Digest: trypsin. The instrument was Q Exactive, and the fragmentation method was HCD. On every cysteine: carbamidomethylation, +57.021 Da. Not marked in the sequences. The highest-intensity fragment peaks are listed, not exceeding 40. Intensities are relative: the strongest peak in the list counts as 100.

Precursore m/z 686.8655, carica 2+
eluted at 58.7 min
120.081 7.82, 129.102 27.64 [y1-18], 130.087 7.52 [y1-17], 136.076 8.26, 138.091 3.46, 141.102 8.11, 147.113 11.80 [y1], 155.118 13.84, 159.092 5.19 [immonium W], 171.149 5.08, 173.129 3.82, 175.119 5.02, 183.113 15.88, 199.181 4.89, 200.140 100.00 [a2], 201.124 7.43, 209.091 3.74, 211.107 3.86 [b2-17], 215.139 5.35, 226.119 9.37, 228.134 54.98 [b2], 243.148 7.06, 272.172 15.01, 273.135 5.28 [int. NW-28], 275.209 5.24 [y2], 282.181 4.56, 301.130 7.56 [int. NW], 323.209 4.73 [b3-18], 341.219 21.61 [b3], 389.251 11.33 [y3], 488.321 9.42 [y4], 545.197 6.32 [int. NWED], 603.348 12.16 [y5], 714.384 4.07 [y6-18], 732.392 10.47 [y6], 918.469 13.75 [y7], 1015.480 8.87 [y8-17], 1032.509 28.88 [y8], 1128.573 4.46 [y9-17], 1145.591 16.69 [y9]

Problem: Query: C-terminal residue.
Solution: Lysine, i.e. K.

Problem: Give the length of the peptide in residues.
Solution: A total of 11 residues.

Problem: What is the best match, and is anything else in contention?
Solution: {"NLINWEDVNKK": 0.99}

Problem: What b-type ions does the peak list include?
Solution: b2 and b3.

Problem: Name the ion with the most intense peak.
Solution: At m/z 200.140: a2, corresponding to the first 2 residues (NL), charge 1+, minus CO.

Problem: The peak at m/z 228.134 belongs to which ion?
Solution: That peak, m/z 228.134, is b2: the first 2 residues (NL), charge 1+.